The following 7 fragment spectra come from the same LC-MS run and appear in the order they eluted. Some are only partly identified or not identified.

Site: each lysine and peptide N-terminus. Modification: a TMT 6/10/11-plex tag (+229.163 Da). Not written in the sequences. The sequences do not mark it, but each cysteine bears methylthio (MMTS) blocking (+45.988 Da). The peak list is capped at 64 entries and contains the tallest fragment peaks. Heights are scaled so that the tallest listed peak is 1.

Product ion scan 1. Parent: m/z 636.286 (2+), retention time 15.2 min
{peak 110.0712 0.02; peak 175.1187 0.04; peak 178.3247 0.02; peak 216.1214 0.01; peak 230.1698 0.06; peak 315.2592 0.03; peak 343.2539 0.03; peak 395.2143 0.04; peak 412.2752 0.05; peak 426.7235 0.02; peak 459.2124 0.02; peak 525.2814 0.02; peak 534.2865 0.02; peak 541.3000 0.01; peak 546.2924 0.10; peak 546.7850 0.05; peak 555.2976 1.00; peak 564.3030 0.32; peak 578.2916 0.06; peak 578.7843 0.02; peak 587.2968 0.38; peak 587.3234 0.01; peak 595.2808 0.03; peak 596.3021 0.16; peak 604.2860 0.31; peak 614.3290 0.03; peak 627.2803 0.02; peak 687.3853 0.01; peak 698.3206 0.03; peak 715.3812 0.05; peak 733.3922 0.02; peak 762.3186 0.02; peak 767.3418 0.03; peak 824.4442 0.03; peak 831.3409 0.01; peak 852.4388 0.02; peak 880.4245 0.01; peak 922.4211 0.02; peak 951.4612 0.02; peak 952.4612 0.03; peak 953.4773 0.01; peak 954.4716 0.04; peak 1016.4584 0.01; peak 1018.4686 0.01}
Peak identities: 175.1187 [y1 +R]; 459.2124 [y3 +HM[Oxidation]]; 762.3186 [y6 +SSE]; 343.2539 [b1 +I]; 395.2143 [y3-CH4SO]; 698.3206 [y6-CH4SO]; 831.3409 [y7-H3PO4]; 412.2752 [b2-H3PO4]; 715.3812 [b5-H3PO4]; 852.4388 [b6-H3PO4]; 426.7235 [b6-H3PO4 2+]; 315.2592 [a1]; 587.2968 [p-H3PO4 2+]; 604.2860 [p-CH4SO 2+]; 627.2803 [p-H2O 2+]; 110.0712 [immonium H]; 230.1698 [tag ion]
Candidate sequences:
- IS[Phospho]SSEHM[Oxidation]R - near certain, 98%
Calculated mass: 1270.5580 Da
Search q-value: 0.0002
From protein: Myomesin 2 (Myom2, Q14BI5)
Residues: 1271-1278
Observed mass: 1270.557 Da

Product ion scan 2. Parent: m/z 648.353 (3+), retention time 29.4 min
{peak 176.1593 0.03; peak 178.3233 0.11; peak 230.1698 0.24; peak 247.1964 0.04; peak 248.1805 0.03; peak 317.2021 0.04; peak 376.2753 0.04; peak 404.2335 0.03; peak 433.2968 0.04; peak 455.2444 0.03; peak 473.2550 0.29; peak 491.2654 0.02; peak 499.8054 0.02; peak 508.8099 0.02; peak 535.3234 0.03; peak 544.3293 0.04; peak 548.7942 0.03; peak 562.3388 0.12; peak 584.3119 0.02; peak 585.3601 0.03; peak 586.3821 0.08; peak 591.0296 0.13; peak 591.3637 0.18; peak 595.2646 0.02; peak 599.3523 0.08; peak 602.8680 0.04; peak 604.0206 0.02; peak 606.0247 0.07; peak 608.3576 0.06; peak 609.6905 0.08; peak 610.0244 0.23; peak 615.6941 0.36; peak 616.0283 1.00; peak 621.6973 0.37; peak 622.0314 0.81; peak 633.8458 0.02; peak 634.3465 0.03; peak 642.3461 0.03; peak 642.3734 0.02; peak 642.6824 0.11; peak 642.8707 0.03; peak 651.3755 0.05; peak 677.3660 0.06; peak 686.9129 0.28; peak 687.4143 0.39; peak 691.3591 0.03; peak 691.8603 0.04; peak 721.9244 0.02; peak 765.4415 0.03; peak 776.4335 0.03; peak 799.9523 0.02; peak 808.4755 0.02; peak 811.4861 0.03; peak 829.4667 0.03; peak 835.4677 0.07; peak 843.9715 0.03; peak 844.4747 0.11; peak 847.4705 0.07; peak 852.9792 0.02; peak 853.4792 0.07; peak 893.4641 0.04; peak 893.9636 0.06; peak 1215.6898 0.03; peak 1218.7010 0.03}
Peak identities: 376.2753 [y1 +K]; 433.2968 [y2 +G]; 562.3388 [y3 +E]; 677.3660 [y4 +D]; 776.4335 [y5 +V]; 847.4705 [y6 +A]; 602.8680 [y7 2+ +K]; 686.9129 [y9 2+ +PA]; 317.2021 [b1 +S]; 404.2335 [b2 +S]; 548.7942 [b6 2+]; 584.3119 [b7 2+ +A]; 633.8458 [b8 2+ +V]; 691.3591 [b9 2+ +D]; 544.3293 [y3-H2O]; 829.4667 [y6-H2O]; 473.2550 [b3-H3PO4]; 499.8054 [b6-H3PO4 2+]; 535.3234 [b7-H3PO4 2+]; 642.3734 [b9-H3PO4 2+]; 615.6941 [p-H3PO4 3+]; 642.3461 [p-H2O 3+]; 642.6824 [p-NH3 3+]; 811.4861 [internal PAKAVD]; 230.1698 [tag ion]; 634.3465 [b8 2+ 13C]; 642.8707 [b9-H3PO4 2+ 13C]; 687.4143 [y9 2+ 13C]; 691.8603 [b9 2+ 13C]
Candidate sequences:
- SSS[Phospho]PAKAVDEGK - near certain, 98%
Calculated mass: 1942.0381 Da
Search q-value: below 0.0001
From protein: Transport and Golgi organization protein 1 homolog (Mia3, Q8BI84)
Residues: 1768-1779
Observed mass: 1942.037 Da

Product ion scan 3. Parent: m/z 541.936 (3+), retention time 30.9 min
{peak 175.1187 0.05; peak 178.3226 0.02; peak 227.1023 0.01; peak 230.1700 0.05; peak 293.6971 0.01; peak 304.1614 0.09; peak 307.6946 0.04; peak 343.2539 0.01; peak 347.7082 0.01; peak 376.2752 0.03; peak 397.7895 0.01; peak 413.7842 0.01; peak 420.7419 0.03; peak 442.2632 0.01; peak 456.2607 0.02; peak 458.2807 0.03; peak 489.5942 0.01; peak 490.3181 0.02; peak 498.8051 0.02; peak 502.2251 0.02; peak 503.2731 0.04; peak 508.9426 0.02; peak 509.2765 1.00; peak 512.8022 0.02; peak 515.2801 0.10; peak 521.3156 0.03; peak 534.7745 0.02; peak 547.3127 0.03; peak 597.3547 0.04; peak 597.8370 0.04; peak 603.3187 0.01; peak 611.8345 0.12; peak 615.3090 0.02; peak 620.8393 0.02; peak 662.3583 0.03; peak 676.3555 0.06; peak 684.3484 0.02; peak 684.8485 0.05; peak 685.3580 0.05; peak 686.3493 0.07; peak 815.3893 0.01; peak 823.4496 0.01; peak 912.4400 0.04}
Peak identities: 175.1187 [y1 +R]; 304.1614 [y2 +E]; 343.2539 [b1 +I]; 458.2807 [b2 +D]; 307.6946 [b3 2+ +R]; 420.7419 [b5 2+ +PE]; 456.2607 [b6 2+ +A]; 512.8022 [b7 2+ +I]; 502.2251 [y4-H3PO4]; 615.3090 [y5-H3PO4]; 686.3493 [y6-H3PO4]; 815.3893 [y7-H3PO4]; 912.4400 [y8-H3PO4]; 534.7745 [y9-H3PO4 2+]; 597.3547 [b3-NH3]; 347.7082 [b4-NH3 2+]; 823.4496 [b5-NH3]; 547.3127 [b8-H3PO4 2+]; 611.8345 [b9-H3PO4 2+]; 676.3555 [b10-H3PO4 2+]; 509.2765 [p-H3PO4 3+]; 227.1023 [internal PE]; 230.1700 [tag ion]
Candidate sequences:
- IDRPEAIS[Phospho]EER - near certain, 99%
Calculated mass: 1622.7868 Da
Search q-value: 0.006
From protein: Small COPII coat GTPase SAR1B (Sar1b, Q9CQC9)
Residues: 136-146
Observed mass: 1622.786 Da

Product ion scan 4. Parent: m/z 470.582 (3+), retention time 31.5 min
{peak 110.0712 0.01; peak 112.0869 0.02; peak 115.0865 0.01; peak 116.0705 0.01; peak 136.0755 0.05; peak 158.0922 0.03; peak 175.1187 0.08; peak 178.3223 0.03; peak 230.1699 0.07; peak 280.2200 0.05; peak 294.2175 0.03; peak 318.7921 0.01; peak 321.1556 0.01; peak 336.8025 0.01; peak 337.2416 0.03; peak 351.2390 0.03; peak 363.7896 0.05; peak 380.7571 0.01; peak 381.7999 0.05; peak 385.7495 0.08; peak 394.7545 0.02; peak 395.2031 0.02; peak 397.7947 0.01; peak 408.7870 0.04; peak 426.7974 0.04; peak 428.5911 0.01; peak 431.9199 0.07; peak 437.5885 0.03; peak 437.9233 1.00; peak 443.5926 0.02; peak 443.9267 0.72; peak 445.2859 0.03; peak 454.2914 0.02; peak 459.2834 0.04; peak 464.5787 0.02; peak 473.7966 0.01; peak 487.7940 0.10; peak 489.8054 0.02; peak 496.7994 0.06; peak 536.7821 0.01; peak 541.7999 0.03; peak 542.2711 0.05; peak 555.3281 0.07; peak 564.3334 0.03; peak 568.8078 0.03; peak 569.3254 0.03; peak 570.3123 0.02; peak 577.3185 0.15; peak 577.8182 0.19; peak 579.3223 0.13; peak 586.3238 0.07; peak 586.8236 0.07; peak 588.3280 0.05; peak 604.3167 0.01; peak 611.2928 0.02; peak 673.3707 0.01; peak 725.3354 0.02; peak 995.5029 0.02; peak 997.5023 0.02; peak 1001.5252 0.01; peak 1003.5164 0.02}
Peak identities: 175.1187 [y1 +R]; 395.2031 [y3 +GY]; 542.2711 [y4 +F]; 294.2175 [b1 2+ +K]; 351.2390 [b2 2+ +N]; 536.7821 [b5 2+ +S[Phospho]FG]; 158.0922 [y1-NH3]; 321.1556 [y2-NH3]; 611.2928 [y5-H3PO4]; 725.3354 [y6-H3PO4]; 385.7495 [b3-H3PO4 2+]; 459.2834 [b4-H3PO4 2+]; 487.7940 [b5-H3PO4 2+]; 569.3254 [b6-H3PO4 2+]; 437.9233 [p-H3PO4 3+]; 464.5787 [p-H2O 3+]; 112.0869 [immonium R-NH3]; 136.0755 [immonium Y]; 230.1699 [tag ion]
Candidate sequences:
- KNS[Phospho]FGYR - near certain, 99%
Calculated mass: 1408.7270 Da
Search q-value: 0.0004
From protein: La-related protein 4B (Larp4b, Q6A0A2)
Residues: 498-504
Observed mass: 1408.724 Da

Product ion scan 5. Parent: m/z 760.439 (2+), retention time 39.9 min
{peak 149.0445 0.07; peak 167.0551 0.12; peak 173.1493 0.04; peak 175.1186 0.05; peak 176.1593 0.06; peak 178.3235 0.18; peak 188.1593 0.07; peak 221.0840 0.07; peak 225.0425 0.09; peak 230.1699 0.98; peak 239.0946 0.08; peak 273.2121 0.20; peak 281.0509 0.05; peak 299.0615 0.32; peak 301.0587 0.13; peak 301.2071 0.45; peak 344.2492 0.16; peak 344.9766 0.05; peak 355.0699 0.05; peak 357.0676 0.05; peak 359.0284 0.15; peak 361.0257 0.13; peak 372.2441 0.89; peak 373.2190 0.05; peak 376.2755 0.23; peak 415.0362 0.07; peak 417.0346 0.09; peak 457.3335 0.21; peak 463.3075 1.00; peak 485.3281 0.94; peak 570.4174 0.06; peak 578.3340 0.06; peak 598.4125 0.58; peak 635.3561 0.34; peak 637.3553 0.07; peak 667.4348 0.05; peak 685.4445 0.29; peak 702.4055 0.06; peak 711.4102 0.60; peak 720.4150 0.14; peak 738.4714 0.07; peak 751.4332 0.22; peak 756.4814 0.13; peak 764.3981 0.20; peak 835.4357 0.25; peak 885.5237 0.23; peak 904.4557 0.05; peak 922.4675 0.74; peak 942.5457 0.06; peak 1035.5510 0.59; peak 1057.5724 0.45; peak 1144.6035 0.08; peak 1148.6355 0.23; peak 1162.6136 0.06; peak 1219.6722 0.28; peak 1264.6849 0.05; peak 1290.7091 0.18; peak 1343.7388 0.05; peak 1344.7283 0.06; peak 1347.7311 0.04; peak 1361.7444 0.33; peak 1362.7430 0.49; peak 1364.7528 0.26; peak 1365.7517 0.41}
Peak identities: 376.2755 [y1 +K]; 463.3075 [y2 +S]; 578.3340 [y3 +D]; 635.3561 [y4 +G]; 764.3981 [y5 +E]; 835.4357 [y6 +A]; 922.4675 [y7 +S]; 1035.5510 [y8 +I]; 1148.6355 [y9 +I]; 1219.6722 [y10 +A]; 301.2071 [b1 +A]; 372.2441 [b2 +A]; 485.3281 [b3 +I]; 598.4125 [b4 +I]; 685.4445 [b5 +S]; 756.4814 [b6 +A]; 885.5237 [b7 +E]; 942.5457 [b8 +G]; 1057.5724 [b9 +D]; 1144.6035 [b10 +S]; 904.4557 [y7-H2O]; 667.4348 [b5-H2O]; 738.4714 [b6-H2O]; 273.2121 [a1]; 344.2492 [a2]; 457.3335 [a3]; 570.4174 [a4]; 751.4332 [p-H2O 2+]; 230.1699 [tag ion]
Candidate sequences:
- AAIISAEGDSK - near certain, 99%
Calculated mass: 1518.8659 Da
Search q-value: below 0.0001
From protein: Prohibitin 1 (Phb1, P67778)
Residues: 209-219
Observed mass: 1518.863 Da

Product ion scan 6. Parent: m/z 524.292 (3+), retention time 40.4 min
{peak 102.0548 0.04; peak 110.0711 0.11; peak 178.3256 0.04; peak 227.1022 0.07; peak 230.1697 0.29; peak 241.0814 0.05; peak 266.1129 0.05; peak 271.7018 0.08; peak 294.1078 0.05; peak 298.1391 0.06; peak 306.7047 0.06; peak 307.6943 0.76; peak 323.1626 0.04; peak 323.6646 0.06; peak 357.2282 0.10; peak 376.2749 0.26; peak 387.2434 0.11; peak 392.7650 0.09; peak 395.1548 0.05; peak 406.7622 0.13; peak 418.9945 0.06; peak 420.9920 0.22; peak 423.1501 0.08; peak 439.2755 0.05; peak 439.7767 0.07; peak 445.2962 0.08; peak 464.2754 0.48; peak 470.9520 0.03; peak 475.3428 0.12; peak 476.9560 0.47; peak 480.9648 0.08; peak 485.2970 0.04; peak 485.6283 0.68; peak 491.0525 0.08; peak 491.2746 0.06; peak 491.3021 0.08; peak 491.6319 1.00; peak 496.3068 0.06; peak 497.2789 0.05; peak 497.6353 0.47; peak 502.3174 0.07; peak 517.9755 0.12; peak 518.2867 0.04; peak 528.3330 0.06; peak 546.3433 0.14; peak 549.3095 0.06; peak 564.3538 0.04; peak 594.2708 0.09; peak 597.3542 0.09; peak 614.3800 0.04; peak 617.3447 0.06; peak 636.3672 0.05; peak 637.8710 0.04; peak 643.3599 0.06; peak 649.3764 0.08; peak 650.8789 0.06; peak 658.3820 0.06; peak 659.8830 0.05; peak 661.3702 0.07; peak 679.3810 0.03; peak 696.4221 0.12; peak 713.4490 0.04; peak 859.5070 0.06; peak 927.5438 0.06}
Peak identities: 376.2749 [y1 +K]; 614.3800 [b3 +RLD]; 307.6943 [b3 2+]; 713.4490 [b4 +V]; 357.2282 [b4 2+]; 406.7622 [b5 2+ +V]; 927.5438 [b6 +D]; 464.2754 [b6 2+]; 445.2962 [y2-H3PO4]; 546.3433 [y3-H3PO4]; 661.3702 [y4-H3PO4]; 859.5070 [y6-H3PO4]; 597.3542 [b3-NH3]; 696.4221 [b4-NH3]; 549.3095 [b8-H3PO4 2+]; 491.6319 [p-H3PO4 3+]; 518.2867 [p-H2O 3+]; 230.1697 [tag ion]
Candidate sequences:
- RLDVVDTS[Phospho]K - very likely, 85%
- RLDVVDT[Phospho]SK - long shot, 10%
Positional isomers that this scan does not fully resolve.
Calculated mass: 1569.8533 Da
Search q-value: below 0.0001
From protein: Titin (Ttn, A2ASS6)
Residues: 30340-30348
Observed mass: 1569.854 Da

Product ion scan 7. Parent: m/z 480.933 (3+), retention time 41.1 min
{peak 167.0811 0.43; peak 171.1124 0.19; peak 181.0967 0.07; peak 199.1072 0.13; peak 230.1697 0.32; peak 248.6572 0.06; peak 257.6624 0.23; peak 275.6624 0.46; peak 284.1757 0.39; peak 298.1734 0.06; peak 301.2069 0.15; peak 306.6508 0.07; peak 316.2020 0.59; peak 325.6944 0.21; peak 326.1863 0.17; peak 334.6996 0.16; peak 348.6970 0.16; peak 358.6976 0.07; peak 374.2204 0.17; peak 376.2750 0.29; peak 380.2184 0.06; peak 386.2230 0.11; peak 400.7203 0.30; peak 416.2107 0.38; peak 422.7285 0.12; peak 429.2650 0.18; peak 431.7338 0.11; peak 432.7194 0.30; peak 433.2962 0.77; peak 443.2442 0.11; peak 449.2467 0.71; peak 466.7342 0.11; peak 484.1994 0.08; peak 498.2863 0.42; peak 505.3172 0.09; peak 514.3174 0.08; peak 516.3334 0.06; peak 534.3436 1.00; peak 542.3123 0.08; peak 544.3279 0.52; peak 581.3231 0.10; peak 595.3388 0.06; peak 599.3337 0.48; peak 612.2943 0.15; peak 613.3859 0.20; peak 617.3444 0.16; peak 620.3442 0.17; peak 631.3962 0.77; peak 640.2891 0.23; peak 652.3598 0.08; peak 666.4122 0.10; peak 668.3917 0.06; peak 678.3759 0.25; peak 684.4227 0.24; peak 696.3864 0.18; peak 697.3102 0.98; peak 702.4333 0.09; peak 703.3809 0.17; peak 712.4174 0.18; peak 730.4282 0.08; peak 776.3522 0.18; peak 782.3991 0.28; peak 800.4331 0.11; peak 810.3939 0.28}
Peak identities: 376.2750 [y1 +K]; 433.2962 [y2 +G]; 534.3436 [y3 +T]; 631.3962 [y4 +P]; 316.2020 [y4 2+]; 484.1994 [b2 +SS[Phospho]]; 640.2891 [b4 +GV]; 697.3102 [b5 +G]; 810.3939 [b6 +L]; 516.3334 [y3-H2O]; 613.3859 [y4-H2O]; 386.2230 [b2-H3PO4]; 443.2442 [b3-H3PO4]; 542.3123 [b4-H3PO4]; 599.3337 [b5-H3PO4]; 712.4174 [b6-H3PO4]; 612.2943 [a4]; 782.3991 [a6]; 230.1697 [tag ion]
Candidate sequences:
- SS[Phospho]GVGLPTGK - toss-up, 60%
- S[Phospho]SGVGLPTGK - long shot, 35%
Positional isomers that this scan does not fully resolve.
From protein: Diacylglycerol kinase (Dgkz, A2AHK0)
Residues: 23-32
Observed mass: 1439.777 Da

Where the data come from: organism=Mus musculus. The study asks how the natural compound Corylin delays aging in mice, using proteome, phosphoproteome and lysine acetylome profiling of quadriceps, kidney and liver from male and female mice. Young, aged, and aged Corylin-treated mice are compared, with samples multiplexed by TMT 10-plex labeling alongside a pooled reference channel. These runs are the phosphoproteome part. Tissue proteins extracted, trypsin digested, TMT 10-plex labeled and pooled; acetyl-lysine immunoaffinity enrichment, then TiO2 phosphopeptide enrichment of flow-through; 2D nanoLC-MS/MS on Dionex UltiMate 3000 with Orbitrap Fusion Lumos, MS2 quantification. The sample: strain: C57BL/6J; material: quadriceps muscle; extract: TiO2 phosphopeptide enrichment (acetyl-lysine flow-through); sex: female; mixed groups: young, aged, aged + Corylin, pooled reference. The protease here was trypsin. The spectra were recorded on Orbitrap Fusion Lumos.